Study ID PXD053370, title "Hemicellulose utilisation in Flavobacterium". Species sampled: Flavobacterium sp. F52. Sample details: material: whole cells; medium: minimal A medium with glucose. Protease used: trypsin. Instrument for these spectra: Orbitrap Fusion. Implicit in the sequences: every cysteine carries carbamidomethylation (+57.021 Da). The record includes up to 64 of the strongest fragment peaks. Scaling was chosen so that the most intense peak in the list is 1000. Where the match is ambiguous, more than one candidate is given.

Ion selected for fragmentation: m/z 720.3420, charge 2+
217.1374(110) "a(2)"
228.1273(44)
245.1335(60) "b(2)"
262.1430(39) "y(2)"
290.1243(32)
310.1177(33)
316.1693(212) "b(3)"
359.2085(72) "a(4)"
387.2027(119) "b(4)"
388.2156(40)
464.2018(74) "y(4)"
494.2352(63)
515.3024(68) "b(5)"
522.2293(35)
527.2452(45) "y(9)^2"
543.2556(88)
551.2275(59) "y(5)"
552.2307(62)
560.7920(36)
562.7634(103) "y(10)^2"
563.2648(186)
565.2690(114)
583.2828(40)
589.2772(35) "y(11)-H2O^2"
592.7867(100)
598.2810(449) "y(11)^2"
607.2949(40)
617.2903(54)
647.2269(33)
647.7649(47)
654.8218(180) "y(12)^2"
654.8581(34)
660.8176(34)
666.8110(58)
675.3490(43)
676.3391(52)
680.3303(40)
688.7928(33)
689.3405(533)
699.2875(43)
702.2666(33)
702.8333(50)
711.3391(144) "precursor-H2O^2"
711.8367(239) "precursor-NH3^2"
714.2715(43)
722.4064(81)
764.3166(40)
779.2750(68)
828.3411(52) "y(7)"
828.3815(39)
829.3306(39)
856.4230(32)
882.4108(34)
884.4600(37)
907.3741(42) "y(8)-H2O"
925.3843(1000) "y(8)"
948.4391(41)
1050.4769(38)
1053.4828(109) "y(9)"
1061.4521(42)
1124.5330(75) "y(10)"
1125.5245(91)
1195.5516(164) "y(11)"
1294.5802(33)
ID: MIAAKPNYSSDDK, very strong
Formula: C61H98N16O22S
Mass error: -4.7 ppm
Cleavages seen: 9 of 12
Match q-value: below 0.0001